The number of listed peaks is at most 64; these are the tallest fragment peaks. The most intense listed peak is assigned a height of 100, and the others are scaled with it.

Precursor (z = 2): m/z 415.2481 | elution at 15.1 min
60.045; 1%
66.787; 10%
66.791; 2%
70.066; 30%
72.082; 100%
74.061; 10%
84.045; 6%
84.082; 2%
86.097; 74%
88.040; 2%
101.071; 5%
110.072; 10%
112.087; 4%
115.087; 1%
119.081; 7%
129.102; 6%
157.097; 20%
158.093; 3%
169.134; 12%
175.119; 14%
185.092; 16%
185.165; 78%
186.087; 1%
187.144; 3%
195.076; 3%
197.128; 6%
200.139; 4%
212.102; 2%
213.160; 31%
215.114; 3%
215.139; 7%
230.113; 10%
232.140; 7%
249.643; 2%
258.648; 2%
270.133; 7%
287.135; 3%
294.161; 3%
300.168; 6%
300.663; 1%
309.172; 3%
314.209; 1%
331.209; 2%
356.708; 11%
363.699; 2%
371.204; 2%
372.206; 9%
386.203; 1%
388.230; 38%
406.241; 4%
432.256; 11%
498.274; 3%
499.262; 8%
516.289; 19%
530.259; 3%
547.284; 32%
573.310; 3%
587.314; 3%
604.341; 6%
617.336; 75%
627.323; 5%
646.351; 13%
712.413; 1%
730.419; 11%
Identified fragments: y1 175.119; y2 232.140; y3 331.209; y4 388.230; y5 516.289; y5^2+ 258.648; y6 617.336; y6^2+ 309.172; y7 730.419; b2 213.160; b3 314.209; y1-NH3 158.093; y2-NH3 215.114; y4-NH3 371.204; y5-NH3 499.262; y6-H2O^2+ 300.168; y7-H2O 712.413; y7-H2O^2+ 356.708; a2 185.165; parent-H2O^2+ 406.241; int. GV-CO 129.102; int. GV 157.097; int. QG 186.087; int. LT-CO 187.144; int. LT-H2O 197.128; int. TQ-H2O 212.102; int. LT 215.139; int. TQ 230.113; int. TQG 287.135; int. TQGV 386.203; immonium V 72.082; immonium T 74.061; immonium Q-NH3 84.045; immonium L/I 86.097; immonium Q 101.071; immonium R-NH3 112.087
Likeliest peptide: VLTQGVGR (confidence 99%)
Formula: C35H64N12O11
Monoisotopic mass: 828.4818 Da
Explained intensity: 74%
Bonds covered: 7 of 7
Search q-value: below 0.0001
Measured neutral mass: 828.482 Da

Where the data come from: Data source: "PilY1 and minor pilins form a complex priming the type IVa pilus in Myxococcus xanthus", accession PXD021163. Sample: Myxococcus xanthus DK 1622. Experimental condition: strain: DK1622 derivative. Digestion of the proteins employed trypsin. The mass spectrometer used for acquisition was Q Exactive.